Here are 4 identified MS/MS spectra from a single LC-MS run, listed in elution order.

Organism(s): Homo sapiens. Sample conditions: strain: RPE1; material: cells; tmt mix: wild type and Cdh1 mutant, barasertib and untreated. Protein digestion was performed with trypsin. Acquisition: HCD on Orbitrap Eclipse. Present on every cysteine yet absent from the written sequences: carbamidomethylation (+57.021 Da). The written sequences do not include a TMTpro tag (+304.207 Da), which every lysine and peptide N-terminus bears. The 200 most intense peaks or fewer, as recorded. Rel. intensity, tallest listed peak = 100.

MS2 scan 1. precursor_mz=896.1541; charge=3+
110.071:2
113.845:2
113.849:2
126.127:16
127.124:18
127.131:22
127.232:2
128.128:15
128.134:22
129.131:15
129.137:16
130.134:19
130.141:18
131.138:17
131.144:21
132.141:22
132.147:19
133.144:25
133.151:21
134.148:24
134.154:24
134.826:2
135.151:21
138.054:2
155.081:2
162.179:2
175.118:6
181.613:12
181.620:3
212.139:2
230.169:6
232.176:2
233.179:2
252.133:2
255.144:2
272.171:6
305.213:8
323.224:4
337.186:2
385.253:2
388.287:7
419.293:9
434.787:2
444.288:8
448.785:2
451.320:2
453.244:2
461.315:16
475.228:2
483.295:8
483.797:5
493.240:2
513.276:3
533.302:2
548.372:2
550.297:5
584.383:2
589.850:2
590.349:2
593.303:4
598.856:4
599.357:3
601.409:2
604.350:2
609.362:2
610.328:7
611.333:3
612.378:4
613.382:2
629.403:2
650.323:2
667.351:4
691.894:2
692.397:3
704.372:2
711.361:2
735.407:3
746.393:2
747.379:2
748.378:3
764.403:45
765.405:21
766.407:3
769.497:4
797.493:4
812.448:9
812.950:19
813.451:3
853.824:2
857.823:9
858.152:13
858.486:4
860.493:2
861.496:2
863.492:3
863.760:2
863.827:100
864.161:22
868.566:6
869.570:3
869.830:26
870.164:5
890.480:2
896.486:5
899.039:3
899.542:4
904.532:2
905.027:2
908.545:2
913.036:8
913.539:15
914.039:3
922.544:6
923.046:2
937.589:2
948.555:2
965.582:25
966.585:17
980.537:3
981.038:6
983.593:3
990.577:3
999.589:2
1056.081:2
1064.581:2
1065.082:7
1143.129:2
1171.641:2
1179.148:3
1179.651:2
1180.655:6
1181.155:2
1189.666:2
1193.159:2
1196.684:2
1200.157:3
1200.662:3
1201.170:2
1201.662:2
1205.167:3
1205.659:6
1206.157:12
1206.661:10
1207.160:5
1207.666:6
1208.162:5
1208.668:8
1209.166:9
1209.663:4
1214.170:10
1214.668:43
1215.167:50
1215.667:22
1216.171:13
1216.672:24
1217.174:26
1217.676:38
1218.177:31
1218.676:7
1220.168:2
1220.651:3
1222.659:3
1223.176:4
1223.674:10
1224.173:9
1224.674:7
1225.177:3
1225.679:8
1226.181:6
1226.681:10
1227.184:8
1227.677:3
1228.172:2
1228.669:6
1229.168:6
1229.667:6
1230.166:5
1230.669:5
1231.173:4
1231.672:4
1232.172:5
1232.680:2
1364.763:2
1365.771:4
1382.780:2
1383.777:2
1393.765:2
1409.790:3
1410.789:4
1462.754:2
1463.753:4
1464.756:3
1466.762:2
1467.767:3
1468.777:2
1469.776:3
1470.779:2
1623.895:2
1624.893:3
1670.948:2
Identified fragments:
y1	175.12
y2	272.17
y5	513.28
y6	610.33
y7	667.35
y8	764.40
y9++	598.86
y10	1382.78
y10++	691.89
y11++	735.41
y13	1623.90
y13++	812.45
b1	461.32
b3	629.40
b5	797.49
b6++	448.79
y2-NH3	255.14
y6-NH3	593.30
y7-NH3	650.32
y8-H2O	746.39
y8-NH3	747.38
y9-H2O++	589.85
y10-H2O	1364.76
y17-H3PO4++	980.54
y19-H3PO4++	1064.58
b3-NH3	612.38
b7-H3PO4	965.58
b7-H3PO4++	483.30
b12-H3PO4++	913.04
a3	601.41
a5	769.50
precursor-H3PO4+++	863.49
precursor-NH3+++	890.48
int(PGP)	252.13
int(PAPA)	337.19
int(PGPPGS)	493.24
int(PGSWK)	860.49
whole tag	305.21
reporter ion	126.13
reporter ion	127.12
reporter ion	127.13
reporter ion	128.13
reporter ion	128.13
reporter ion	129.13
reporter ion	129.14
reporter ion	130.13
reporter ion	130.14
reporter ion	131.14
reporter ion	131.14
reporter ion	132.14
reporter ion	132.15
reporter ion	133.14
reporter ion	133.15
reporter ion	134.15
reporter ion	134.15
reporter ion	135.15
b7-H3PO4++ isotope	483.80
y9-H2O++ isotope	590.35
y9++ isotope	599.36
y6 isotope	611.33
b3-NH3 isotope	613.38
y10++ isotope	692.40
y8 isotope	765.41
y8 2nd isotope	766.41
int(PGSWK) isotope	861.50
b12-H3PO4++ isotope	913.54
b12-H3PO4++ 2nd isotope	914.04
b7-H3PO4 isotope	966.59
y10 isotope	1383.78
y13 isotope	1624.89
Assignment: RPAPAVS[Phospho]PGSWKPGPPGSPR
Match probability: 0.99
Modified residues: phosphorylation on S7; Matched intensity: 42%; Bonds covered: 14 of 19; Protein match: Chromosome alignment-maintaining phosphoprotein 1 (CHAMP1, Q96JM3); Location: 302-321

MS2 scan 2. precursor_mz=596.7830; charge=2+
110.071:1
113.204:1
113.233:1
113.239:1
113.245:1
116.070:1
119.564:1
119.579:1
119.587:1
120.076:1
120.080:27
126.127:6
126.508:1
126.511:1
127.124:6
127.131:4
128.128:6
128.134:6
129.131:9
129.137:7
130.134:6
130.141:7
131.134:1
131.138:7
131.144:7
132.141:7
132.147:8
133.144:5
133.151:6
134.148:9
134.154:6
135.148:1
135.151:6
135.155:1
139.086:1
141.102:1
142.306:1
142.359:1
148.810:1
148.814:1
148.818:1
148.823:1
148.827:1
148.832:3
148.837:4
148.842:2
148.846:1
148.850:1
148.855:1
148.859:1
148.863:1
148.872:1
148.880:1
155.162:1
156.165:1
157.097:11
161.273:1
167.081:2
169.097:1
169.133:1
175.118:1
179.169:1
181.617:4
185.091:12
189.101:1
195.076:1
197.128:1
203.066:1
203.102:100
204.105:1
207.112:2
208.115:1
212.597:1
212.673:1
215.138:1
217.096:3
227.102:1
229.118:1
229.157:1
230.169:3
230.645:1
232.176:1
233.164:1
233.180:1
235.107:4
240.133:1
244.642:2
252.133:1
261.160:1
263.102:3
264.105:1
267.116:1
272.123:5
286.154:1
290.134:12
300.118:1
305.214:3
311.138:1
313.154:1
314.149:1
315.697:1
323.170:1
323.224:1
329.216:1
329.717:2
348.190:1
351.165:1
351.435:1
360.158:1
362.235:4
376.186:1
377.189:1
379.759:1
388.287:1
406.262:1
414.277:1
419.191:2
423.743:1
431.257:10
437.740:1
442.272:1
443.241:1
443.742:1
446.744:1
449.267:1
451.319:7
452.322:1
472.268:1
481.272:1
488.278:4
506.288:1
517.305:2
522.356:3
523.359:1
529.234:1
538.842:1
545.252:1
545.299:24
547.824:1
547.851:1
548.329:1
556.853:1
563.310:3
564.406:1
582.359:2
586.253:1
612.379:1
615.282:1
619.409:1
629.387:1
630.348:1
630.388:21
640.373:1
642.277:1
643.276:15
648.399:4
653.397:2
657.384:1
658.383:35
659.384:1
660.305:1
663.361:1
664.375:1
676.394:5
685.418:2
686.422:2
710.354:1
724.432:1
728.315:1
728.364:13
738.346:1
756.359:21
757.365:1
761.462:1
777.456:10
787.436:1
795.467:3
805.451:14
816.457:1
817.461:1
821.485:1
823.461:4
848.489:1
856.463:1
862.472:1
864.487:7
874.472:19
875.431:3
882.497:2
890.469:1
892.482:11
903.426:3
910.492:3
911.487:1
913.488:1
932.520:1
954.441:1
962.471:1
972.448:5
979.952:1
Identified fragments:
y2	203.10
y3	290.13
b1	362.24
b2	529.23
b3	586.25
b4	643.28
b5	756.36
b6	903.43
y2-H2O	185.09
y3-H2O	272.12
y4-H2O	419.19
b2-H3PO4	431.26
b3-H3PO4	488.28
b4-H3PO4	545.30
b5-H3PO4	658.38
b5-H2O	738.35
b6-H3PO4	805.45
b7-H3PO4	892.48
b7-H2O	972.45
a4	615.28
a5	728.36
a6	875.43
int(FS-CO)	207.11
int(FS-H2O)	217.10
int(LF-CO)	233.16
int(FS)	235.11
int(LF)	261.16
int(LFS)	348.19
imm(F)	120.08
whole tag	305.21
reporter ion	126.13
reporter ion	127.12
reporter ion	127.13
reporter ion	128.13
reporter ion	128.13
reporter ion	129.13
reporter ion	129.14
reporter ion	130.13
reporter ion	130.14
reporter ion	131.13
reporter ion	131.14
reporter ion	131.14
reporter ion	132.14
reporter ion	132.15
reporter ion	133.14
reporter ion	133.15
reporter ion	134.15
reporter ion	134.15
reporter ion	135.15
reporter ion	135.15
reporter ion	135.16
y2 isotope	204.11
int(FS-CO) isotope	208.12
b5-H3PO4 isotope	659.38
b5 isotope	757.37
Assignment: GS[Phospho]GGLFSPS
Match probability: 0.99
Modified residues: phosphorylation on S2; Matched intensity: 67%; Bonds covered: 7 of 8; Protein match: 182 kDa tankyrase-1-binding protein (TNKS1BP1, Q9C0C2); Location: 1023-1031

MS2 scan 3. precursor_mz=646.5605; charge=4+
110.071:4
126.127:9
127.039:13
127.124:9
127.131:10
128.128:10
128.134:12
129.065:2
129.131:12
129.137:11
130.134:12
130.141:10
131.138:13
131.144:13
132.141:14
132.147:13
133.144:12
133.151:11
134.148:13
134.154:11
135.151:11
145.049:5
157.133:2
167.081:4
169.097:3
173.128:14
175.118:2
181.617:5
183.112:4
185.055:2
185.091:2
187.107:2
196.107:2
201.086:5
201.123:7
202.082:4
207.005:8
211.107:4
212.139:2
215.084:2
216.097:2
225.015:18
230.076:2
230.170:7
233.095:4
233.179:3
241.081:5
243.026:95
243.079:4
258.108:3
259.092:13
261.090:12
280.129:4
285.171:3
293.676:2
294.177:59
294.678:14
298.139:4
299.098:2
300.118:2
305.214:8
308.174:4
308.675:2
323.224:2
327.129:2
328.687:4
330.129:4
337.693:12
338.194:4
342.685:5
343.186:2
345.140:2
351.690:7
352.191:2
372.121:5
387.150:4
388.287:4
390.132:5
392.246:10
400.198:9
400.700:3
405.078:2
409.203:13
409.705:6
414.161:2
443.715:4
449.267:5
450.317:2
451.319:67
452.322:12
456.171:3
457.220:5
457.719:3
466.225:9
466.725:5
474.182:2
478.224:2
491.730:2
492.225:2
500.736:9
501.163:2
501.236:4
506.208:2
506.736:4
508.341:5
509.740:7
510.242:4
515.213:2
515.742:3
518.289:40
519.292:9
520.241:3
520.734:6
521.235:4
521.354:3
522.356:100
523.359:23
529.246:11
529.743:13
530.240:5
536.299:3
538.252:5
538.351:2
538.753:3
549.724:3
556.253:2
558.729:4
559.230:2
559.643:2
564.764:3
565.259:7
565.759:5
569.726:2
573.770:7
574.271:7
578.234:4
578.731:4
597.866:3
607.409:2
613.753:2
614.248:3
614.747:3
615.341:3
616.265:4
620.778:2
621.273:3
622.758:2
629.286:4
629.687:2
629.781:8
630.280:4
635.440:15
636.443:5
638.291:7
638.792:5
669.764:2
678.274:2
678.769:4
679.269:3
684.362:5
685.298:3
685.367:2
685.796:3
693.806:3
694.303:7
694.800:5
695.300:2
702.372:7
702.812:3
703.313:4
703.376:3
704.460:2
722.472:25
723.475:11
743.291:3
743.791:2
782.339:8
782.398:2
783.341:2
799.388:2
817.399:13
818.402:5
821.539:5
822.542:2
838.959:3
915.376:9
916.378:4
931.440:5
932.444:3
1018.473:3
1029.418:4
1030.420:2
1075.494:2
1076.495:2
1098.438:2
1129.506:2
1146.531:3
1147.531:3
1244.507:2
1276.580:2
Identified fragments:
y1	451.32
y2	522.36
y3	635.44
y4	722.47
y5	821.54
b1	392.25
b2	449.27
b3	616.27
b6	915.38
b7	1029.42
b10	1244.51
y4-H2O	704.46
b3-H3PO4	518.29
b4-H3PO4	615.34
b5-H3PO4	702.37
b5-H2O	782.34
b6-H3PO4	817.40
b7-H3PO4	931.44
b8-H3PO4	1018.47
b8-H2O	1098.44
b9-H3PO4	1075.49
b10-H3PO4	1146.53
int(SGA)	216.10
int(GAE)	258.11
int(PSD)	300.12
int(AEE)	330.13
int(SGAE)	345.14
int(EEM-H2O)	372.12
int(GAEE)	387.15
int(EEM)	390.13
int(PSDN)	414.16
whole tag	305.21
reporter ion	126.13
reporter ion	127.12
reporter ion	127.13
reporter ion	128.13
reporter ion	128.13
reporter ion	129.13
reporter ion	129.14
reporter ion	130.13
reporter ion	130.14
reporter ion	131.14
reporter ion	131.14
reporter ion	132.14
reporter ion	132.15
reporter ion	133.14
reporter ion	133.15
reporter ion	134.15
reporter ion	134.15
reporter ion	135.15
y1 isotope	452.32
b3-H3PO4 isotope	519.29
y2 isotope	523.36
y3 isotope	636.44
b5-H3PO4 isotope	703.38
y4 isotope	723.48
b5-H2O isotope	783.34
b6-H3PO4 isotope	818.40
y5 isotope	822.54
b6 isotope	916.38
b7-H3PO4 isotope	932.44
b7 isotope	1030.42
b9-H3PO4 isotope	1076.50
b10-H3PO4 isotope	1147.53
Assignment: SGS[Phospho]PSDNSGAEEMEVSLAK
Match probability: 0.99
Modified residues: phosphorylation on S3; Matched intensity: 47%; Bonds covered: 11 of 18; Protein match: RAC-alpha serine/threonine-protein kinase (AKT1, P31749); Location: 122-140

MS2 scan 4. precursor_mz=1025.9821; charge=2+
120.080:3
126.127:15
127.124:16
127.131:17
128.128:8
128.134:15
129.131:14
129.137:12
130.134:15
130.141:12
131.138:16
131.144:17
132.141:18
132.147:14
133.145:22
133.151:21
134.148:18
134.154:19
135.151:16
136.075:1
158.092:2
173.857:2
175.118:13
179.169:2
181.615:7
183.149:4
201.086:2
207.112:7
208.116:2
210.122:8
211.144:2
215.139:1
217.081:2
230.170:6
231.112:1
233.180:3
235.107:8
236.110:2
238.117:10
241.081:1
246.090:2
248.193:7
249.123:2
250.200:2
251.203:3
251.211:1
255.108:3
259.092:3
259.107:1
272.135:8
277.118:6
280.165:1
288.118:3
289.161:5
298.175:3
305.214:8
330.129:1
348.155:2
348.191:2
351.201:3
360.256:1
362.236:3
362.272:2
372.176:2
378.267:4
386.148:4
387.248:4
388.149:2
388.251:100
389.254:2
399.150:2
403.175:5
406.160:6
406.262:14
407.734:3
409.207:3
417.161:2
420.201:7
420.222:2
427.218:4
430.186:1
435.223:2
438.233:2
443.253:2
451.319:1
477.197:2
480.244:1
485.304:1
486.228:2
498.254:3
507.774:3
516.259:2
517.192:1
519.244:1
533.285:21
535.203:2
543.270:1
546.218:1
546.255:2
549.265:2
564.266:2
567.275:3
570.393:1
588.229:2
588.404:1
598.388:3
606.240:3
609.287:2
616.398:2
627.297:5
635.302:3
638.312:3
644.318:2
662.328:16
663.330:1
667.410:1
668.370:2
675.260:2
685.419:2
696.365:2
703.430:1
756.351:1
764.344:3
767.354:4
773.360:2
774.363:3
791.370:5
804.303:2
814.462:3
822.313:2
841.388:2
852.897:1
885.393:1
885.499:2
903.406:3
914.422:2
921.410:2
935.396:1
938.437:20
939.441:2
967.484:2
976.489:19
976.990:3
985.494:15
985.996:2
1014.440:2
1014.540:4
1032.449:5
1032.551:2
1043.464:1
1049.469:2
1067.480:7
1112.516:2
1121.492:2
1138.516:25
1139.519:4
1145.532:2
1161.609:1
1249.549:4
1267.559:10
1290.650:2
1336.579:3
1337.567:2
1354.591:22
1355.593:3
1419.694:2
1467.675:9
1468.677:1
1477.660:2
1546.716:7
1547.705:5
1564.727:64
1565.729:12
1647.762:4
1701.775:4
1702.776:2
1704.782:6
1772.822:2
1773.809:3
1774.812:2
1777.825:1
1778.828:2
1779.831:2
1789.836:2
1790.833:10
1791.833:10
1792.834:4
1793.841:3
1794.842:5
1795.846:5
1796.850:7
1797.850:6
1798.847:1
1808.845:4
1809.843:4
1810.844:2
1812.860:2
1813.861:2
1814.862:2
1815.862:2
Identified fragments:
y1	175.12
y2	289.16
y3	420.20
y4	533.29
y5	662.33
y6	791.37
y7	938.44
y8	1067.48
y9	1138.52
y10	1267.56
y11	1354.59
y12	1467.68
y13	1564.73
b1	486.23
b3	696.37
b7	1112.52
y1-NH3	158.09
y2-NH3	272.14
y3-NH3	403.18
y4-NH3	516.26
y5-H2O	644.32
y6-H2O	773.36
y7-NH3	921.41
y8-H2O	1049.47
y9-NH3	1121.49
y10-H2O	1249.55
y11-H2O	1336.58
y13-H2O	1546.72
b2-H3PO4	485.30
b3-H3PO4	598.39
b4-H3PO4	685.42
b5-H3PO4	814.46
b6-H3PO4	885.50
b7-H3PO4	1014.54
b8-H3PO4	1161.61
b9-H3PO4	1290.65
b10-H3PO4	1419.69
a3	668.37
precursor-H3PO4++	976.49
int(PL-CO)	183.15
int(EA)	201.09
int(PL)	211.14
int(SE)	217.08
int(EE-H2O)	241.08
int(MN)	246.09
int(EF-CO)	249.12
int(EE)	259.09
int(EF-H2O)	259.11
int(EF)	277.12
int(PLS-H2O)	280.17
int(SEA)	288.12
int(PLS)	298.18
int(EAE)	330.13
int(AEF)	348.16
int(EEI)	372.18
int(EFE-H2O)	388.15
int(EFE)	406.16
int(SEAE)	417.16
int(PLSE)	427.22
int(EAEF)	477.20
int(PLSEA)	498.25
int(FEEI)	519.24
int(EFEE)	535.20
int(PLSEAE)	627.30
imm(F)	120.08
whole tag	305.21
reporter ion	126.13
reporter ion	127.12
reporter ion	127.13
reporter ion	128.13
reporter ion	128.13
reporter ion	129.13
reporter ion	129.14
reporter ion	130.13
reporter ion	130.14
reporter ion	131.14
reporter ion	131.14
reporter ion	132.14
reporter ion	132.15
reporter ion	133.15
reporter ion	133.15
reporter ion	134.15
reporter ion	134.15
reporter ion	135.15
y5 isotope	663.33
y6-H2O isotope	774.36
y7 isotope	939.44
precursor-H3PO4++ isotope	976.99
y9 isotope	1139.52
y11 isotope	1355.59
y12 isotope	1468.68
y13 isotope	1565.73
Assignment: T[Phospho]PLSEAEFEEIMNR via the M+1 peak
Match probability: 0.99
Modified residues: phosphorylation on T1; Matched intensity: 62%; Bonds covered: 13 of 13; Protein match: Cleavage and polyadenylation specificity factor subunit 6 (CPSF6, Q16630); Location: 407-420